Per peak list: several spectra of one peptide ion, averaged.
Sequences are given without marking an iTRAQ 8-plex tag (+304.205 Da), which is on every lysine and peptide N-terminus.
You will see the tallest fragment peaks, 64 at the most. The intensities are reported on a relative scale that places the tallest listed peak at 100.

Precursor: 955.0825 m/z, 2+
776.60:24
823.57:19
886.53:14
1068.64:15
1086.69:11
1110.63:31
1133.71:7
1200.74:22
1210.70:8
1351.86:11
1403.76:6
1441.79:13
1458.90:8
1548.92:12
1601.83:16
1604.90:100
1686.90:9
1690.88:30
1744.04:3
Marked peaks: 823.57: y5; 886.53: b6; 1068.64: b8-18; 1086.69: b8; 1110.63: y8; 1441.79: b12-17; 1458.90: b12
Putative peptide: GPQIVSSIISTAK, 90%
Elemental formula: C71[13C]14H149N21[15N]2O25; Backbone bonds with an ion: 4 of 12; Protein: Magnesium-chelatase subunit ChlH, chloroplastic (CHLH, Q9FNB0); Order not shown by the fragments: G1-V5, S7-I8, I9-A12

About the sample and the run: The sample under study is from Arabidopsis thaliana. Peptides were fragmented with CID. Low-resolution MS/MS; allow 0.5 m/z on fragment masses.